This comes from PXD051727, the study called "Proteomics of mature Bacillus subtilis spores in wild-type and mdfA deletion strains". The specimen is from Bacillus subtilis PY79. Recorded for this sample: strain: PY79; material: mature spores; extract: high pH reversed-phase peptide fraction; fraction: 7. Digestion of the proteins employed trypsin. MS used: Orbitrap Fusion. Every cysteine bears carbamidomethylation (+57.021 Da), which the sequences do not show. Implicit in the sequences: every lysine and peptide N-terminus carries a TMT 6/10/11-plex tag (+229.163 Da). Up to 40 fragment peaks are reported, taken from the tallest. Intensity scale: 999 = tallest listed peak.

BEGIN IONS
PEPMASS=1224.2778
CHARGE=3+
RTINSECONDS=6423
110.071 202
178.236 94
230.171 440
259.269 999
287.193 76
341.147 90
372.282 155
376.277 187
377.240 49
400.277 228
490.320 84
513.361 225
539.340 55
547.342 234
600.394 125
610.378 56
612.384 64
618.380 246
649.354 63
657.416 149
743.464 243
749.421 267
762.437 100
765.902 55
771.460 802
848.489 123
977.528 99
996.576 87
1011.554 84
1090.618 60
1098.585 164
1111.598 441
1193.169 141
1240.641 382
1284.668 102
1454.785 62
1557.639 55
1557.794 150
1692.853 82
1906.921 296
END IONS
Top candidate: GILSGNPQDEPM[Oxidation]HYGEVFGLWSYVMAGNK (prob. 0.99)
Formula: C160[13C]8H250N38[15N]2O48S2
Precursor mass error: +3.1 ppm
Matched intensity: 74%
Backbone bonds with an ion: 19 of 28
From protein: Uncharacterized protein YvdQ (yvdQ, O06998)
Species: Bacillus subtilis
Neutral mass: 3669.812 Da
Peak identities: 110.071 (immonium H); 230.171 (tag ion); 287.193 (b1); 341.147 (internal PQD); 372.282 (a2); 376.277 (y1); 400.277 (b2); 490.320 (y2); 513.361 (b3); 547.342 (y3); 600.394 (b4); 618.380 (y4); 657.416 (b5); 743.464 (a6); 749.421 (y5); 771.460 (b6); 848.489 (y6); 996.576 (b8); 1011.554 (y7); 1098.585 (y8); 1111.598 (b9); 1240.641 (b10); 1284.668 (y9); 1454.785 (y11); 1557.794 (b13-CH4SO); 1906.921 (b16-CH4SO)